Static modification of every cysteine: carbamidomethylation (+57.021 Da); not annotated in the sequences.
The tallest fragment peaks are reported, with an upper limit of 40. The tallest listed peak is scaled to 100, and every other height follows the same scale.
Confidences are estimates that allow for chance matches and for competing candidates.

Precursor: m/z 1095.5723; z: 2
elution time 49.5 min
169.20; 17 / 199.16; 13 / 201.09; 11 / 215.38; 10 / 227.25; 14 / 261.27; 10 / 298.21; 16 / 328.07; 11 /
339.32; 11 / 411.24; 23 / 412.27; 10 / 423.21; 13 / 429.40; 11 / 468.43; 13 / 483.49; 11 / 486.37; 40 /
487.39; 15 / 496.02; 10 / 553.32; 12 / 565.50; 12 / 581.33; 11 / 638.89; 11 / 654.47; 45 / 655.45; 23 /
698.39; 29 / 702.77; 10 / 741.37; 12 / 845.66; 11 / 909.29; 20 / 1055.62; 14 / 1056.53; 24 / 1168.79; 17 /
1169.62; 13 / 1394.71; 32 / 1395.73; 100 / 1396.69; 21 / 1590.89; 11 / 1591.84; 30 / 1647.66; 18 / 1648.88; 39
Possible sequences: {"LDVTLGPVPEIGGSEAPAPQNK picked at isotope +1": "35%", "LDVTLGPVPEIGGSEAPAPQ(deam)NK": "15%", "something unlisted": "50%"}
Either deamidation, or the instrument picked a heavier isotope.
Fragment ions (first sequence):
mz,ion
261.27,y2
486.37,y4
654.47,y6
1055.62,y11
1168.79,y12
1394.71,y14
1590.89,y16
429.40,b4
468.43,y4-H2O
411.24,b4-H2O
581.33,b6-H2O
201.09,a2
487.39,y4 M+1
655.45,y6 M+1
1169.62,y12 M+1

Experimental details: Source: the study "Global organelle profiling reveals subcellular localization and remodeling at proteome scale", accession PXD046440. The study's record names Homo sapiens and Human coronavirus OC43. The digesting enzyme was trypsin. Acquisition details: instrument Orbitrap Fusion Lumos, fragmentation HCD. Expect fragment mass errors of up to 0.5 m/z.